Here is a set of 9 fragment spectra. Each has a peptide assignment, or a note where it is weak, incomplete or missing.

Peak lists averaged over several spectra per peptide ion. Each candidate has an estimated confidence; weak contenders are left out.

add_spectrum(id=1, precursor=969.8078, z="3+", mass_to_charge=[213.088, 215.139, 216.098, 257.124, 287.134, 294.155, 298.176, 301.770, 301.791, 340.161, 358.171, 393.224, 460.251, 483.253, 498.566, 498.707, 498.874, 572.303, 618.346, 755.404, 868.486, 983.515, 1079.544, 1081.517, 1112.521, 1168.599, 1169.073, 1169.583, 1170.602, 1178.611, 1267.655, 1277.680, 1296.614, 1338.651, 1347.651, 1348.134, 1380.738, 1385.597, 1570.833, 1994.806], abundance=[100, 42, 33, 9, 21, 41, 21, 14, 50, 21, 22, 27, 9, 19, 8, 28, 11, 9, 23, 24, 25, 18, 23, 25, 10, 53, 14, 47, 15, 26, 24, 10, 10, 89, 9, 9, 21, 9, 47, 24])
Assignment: LTTGGAAIC[Carbamidomethyl]EQC[Carbamidomethyl]HQLVGQDLHQELTK
Confidence in the match: 90%
Alternatives: none
Mods: carbamidomethylation on C9 and carbamidomethylation on C12 | Theoretical neutral mass: 2906.4015 Da | Intensity explained: 40%
Peaks accounted for: 1168.599 -> y10, 1169.583 -> y10 13C, 215.139 -> b2, 216.098 -> int. TGG, 868.486 -> y7, 755.404 -> y6, 1267.655 -> y11, 618.346 -> y5, 298.176 -> b3-H2O, 287.134 -> int. TGGA, 1380.738 -> y12, 483.253 -> b6-H2O, 983.515 -> y8, 1170.602 -> y10 13C2, 1296.614 -> y23²⁺, 257.124 -> int. GGAA, 572.303 -> b7

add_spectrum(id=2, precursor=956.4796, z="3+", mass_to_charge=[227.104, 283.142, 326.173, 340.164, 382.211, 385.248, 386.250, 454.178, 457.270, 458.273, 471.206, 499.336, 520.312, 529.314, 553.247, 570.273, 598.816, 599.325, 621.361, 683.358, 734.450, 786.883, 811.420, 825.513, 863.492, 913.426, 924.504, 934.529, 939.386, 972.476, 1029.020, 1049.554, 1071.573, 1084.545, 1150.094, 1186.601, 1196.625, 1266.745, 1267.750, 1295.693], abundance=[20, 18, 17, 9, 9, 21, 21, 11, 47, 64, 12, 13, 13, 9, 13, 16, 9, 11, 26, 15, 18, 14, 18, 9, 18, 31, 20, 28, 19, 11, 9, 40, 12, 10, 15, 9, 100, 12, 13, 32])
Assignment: MGPGQVLQLFDGSNQVFDAEITSASKK
Confidence in the match: 99%
Alternatives: none
Mods: none | Theoretical neutral mass: 2866.4171 Da | Intensity explained: 60%
Peaks accounted for: 1196.625 -> y11, 1049.554 -> y10, 1295.693 -> y12, 934.529 -> y9, 621.361 -> y6, 924.504 -> b9, 283.142 -> int. PGQ, 734.450 -> y7, 811.420 -> b8, 863.492 -> y8, 570.273 -> b6, 683.358 -> b7, 520.312 -> y5, 553.247 -> b6-NH3, 1071.573 -> b10, 471.206 -> b5, 972.476 -> y18²⁺, 599.325 -> y11²⁺ 13C, 454.178 -> b5-NH3, 1084.545 -> y20-NH3²⁺, 598.816 -> y11²⁺, 1029.020 -> y19²⁺, 340.164 -> int. GPGQ, 1186.601 -> b11, 382.211 -> int. PGQV

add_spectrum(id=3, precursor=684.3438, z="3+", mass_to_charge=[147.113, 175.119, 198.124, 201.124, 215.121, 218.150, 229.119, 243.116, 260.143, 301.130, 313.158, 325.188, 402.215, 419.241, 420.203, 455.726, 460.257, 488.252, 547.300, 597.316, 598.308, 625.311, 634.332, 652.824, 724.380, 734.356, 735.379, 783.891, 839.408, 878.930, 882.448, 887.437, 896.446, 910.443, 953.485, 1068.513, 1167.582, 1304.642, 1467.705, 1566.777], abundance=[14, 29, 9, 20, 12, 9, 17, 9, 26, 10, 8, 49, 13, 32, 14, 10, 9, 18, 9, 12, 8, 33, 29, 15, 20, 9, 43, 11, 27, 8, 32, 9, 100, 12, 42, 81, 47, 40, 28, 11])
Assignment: MKPQVYHVDAFTSQPFR
Confidence in the match: 99%
Alternatives: none
Mods: none | Theoretical neutral mass: 2050.0095 Da | Intensity explained: 83%
Peaks accounted for: 896.446 -> y15²⁺, 1068.513 -> y9, 325.188 -> int. PQV, 1167.582 -> y10, 735.379 -> y6, 953.485 -> y8, 1304.642 -> y11, 625.311 -> int. PQVYH, 882.448 -> y7, 419.241 -> y3, 175.119 -> y1, 634.332 -> y5, 1467.705 -> y12, 839.408 -> y14-NH3²⁺, 260.143 -> b2, 724.380 -> int. PQVYHV, 488.252 -> int. PQVY, 652.824 -> y11²⁺, 402.215 -> y3-NH3, 783.891 -> y13²⁺, 1566.777 -> y13, 301.130 -> int. YH, 547.300 -> y4, 734.356 -> y12²⁺, 243.116 -> b2-NH3, 887.437 -> y15-H2O²⁺

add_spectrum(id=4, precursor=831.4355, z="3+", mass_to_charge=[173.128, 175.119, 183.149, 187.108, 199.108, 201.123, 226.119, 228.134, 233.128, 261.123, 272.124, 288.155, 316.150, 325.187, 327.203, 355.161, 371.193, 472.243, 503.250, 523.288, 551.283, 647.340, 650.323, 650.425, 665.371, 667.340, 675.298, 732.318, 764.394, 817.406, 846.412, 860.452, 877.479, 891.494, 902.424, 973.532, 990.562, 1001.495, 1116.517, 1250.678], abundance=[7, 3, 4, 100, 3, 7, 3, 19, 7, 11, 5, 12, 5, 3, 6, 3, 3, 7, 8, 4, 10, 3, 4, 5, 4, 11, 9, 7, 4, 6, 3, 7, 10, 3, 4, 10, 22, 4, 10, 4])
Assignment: LNVPENPIIPYIEGDGIGVDVTPA
Confidence in the match: 90%
Alternatives: none
Mods: none | Theoretical neutral mass: 2491.2846 Da | Intensity explained: 79%
Peaks accounted for: 187.108 -> y2, 990.562 -> b9, 228.134 -> b2, 288.155 -> y3, 667.340 -> b6, 261.123 -> int. PY, 551.283 -> int. PENPI, 877.479 -> b8, 973.532 -> b9-NH3, 675.298 -> int. PYIEGD, 503.250 -> int. PYIE, 201.123 -> int. VT, 860.452 -> b8-NH3, 233.128 -> int. PY-CO, 173.128 -> int. VT-CO, 327.203 -> b3, 272.124 -> int. GVD, 316.150 -> int. DVT, 1250.678 -> b11, 764.394 -> b7, 325.187 -> int. NPI, 199.108 -> int. TP, 371.193 -> int. GVDV

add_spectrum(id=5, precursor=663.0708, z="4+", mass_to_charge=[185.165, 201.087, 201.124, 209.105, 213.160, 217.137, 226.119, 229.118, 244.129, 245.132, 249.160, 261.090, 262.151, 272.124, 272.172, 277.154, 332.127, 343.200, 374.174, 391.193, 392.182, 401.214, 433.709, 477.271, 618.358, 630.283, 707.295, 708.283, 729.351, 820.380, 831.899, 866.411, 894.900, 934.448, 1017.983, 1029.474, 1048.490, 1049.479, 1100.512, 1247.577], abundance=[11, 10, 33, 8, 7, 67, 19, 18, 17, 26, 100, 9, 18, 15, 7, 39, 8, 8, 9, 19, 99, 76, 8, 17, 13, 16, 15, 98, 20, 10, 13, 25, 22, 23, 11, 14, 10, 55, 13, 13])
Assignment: LMEAAVN[Deamidated]KESGATVFAYHVNDPER
Confidence in the match: 90%
Alternatives: none
Mods: deamidation on N7 | Theoretical neutral mass: 2648.2541 Da | Intensity explained: 34%
Peaks accounted for: 401.214 -> y3, 217.137 -> a2, 245.132 -> b2, 866.411 -> y7, 729.351 -> y6, 630.283 -> y5, 272.124 -> int. EAA, 1029.474 -> y8, 831.899 -> y15²⁺, 1247.577 -> y10, 1100.512 -> y9, 1017.983 -> y18²⁺, 374.174 -> b3, 332.127 -> int. MEA, 433.709 -> y7²⁺, 343.200 -> int. VN[Deamidated]K

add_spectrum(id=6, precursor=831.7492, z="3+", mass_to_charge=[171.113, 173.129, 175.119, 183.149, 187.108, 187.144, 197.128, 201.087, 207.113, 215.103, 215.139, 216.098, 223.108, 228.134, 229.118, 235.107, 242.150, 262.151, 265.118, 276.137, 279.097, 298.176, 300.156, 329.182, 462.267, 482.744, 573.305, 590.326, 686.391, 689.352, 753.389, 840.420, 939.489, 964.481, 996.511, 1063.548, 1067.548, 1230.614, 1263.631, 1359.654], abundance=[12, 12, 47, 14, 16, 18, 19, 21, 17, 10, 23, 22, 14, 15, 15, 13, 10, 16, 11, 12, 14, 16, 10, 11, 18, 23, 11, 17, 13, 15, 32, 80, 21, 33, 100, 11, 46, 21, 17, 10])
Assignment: M[Oxidation]KPVTLYDVAEYAGVSYQTVSR
Confidence in the match: 99%
Alternatives: none
Mods: oxidation on M1 | Theoretical neutral mass: 2492.2257 Da | Intensity explained: 89%
Peaks accounted for: 996.511 -> y9, 840.420 -> y7, 175.119 -> y1, 1067.548 -> y10, 964.481 -> b8, 753.389 -> y6, 482.744 -> b8²⁺, 215.139 -> int. TL, 939.489 -> y8, 1230.614 -> y11, 201.087 -> int. AE, 197.128 -> int. PV, 462.267 -> y4, 187.144 -> int. TL-CO, 590.326 -> y5, 207.113 -> int. YA-CO, 1263.631 -> b11, 262.151 -> y2, 187.108 -> int. VS, 298.176 -> int. PVT, 689.352 -> int. PVTLYD, 228.134 -> int. AGV, 279.097 -> int. YD, 235.107 -> int. YA, 686.391 -> b6, 276.137 -> b2, 171.113 -> int. VA, 1063.548 -> b9, 573.305 -> b5, 329.182 -> int. QTV, 300.156 -> int. VAE, 215.103 -> int. DV, 1359.654 -> y12

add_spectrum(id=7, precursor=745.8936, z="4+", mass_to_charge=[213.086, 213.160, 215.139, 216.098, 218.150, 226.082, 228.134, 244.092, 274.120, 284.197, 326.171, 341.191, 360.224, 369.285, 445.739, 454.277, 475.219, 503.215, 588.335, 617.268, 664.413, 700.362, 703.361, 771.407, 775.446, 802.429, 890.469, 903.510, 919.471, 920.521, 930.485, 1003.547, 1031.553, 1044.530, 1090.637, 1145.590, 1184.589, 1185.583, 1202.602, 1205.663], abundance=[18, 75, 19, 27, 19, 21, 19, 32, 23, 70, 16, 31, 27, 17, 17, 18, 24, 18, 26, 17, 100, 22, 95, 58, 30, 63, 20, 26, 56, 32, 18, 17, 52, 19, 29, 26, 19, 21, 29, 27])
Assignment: LTERAEAFLNTELTWDGIQQPLLGHK
Confidence in the match: 90%
Alternatives: none
Mods: none | Theoretical neutral mass: 2979.5454 Da | Intensity explained: 42%
Peaks accounted for: 664.413 -> y6, 284.197 -> int. LLG, 771.407 -> b7, 1031.553 -> b9, 341.191 -> y3, 775.446 -> y7-NH3, 1090.637 -> y10, 1205.663 -> y11, 903.510 -> y8-NH3, 1145.590 -> b10, 700.362 -> b6, 215.139 -> b2, 454.277 -> y4, 1003.547 -> a9, 326.171 -> b3-H2O

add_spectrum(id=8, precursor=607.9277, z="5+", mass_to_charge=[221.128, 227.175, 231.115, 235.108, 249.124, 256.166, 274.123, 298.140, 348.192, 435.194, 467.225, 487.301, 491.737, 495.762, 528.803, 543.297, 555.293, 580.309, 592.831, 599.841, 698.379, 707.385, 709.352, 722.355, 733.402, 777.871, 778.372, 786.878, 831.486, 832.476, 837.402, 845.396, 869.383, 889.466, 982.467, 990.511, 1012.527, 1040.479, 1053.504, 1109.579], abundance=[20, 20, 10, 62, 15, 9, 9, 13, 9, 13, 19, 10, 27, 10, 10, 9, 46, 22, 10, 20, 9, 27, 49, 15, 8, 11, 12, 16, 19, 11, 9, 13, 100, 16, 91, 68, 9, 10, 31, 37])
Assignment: LVHRDPLPGAQQTVN[Deamidated]TVVPPSLSAHC[Carbamidomethyl]LK
Confidence in the match: 90%
Alternatives: none
Mods: deamidation on N15 and carbamidomethylation on C26 | Theoretical neutral mass: 3034.6022 Da | Intensity explained: 28%
Peaks accounted for: 990.511 -> y18²⁺, 555.293 -> y10²⁺, 1109.579 -> y10, 707.385 -> b13²⁺, 831.486 -> b7, 832.476 -> b7 13C, 592.831 -> b11²⁺, 528.803 -> b10²⁺, 1012.527 -> y9, 543.297 -> b15³⁺, 698.379 -> b13-H2O²⁺

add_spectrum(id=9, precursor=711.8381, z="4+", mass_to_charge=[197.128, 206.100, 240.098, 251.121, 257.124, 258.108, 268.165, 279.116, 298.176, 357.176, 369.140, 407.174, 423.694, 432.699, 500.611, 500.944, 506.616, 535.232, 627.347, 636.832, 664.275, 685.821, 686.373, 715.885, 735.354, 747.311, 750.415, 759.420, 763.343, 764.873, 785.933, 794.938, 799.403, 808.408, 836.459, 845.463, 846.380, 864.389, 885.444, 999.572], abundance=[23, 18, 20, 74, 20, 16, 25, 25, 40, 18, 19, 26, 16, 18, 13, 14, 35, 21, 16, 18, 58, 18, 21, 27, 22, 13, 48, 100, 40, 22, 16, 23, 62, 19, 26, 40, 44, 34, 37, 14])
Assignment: MFQQEVTIT[Phospho]APNGLH[Phospho]TRPAAQFVK
Confidence in the match: 80%
Alternatives: MFQQEVT[Phospho]ITAPNGLH[Phospho]TRPAAQFVK (prob. 5%)
Peaks accounted for for the leading candidate: 251.121 -> a2, 799.403 -> y14-H2O²⁺, 664.275 -> b5, 846.380 -> b7-H2O, 763.343 -> b6, 885.444 -> y16-H3PO4²⁺, 864.389 -> b7, 407.174 -> b3, 279.116 -> b2, 197.128 -> y3²⁺, 735.354 -> a6, 535.232 -> b4, 257.124 -> int. QQ, 240.098 -> int. QE-H2O, 808.408 -> y14²⁺, 357.176 -> int. QEV, 258.108 -> int. QE, 999.572 -> y9-H2O

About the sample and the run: The sample under study is from Escherichia coli. The technique used to fragment the peptides was HCD.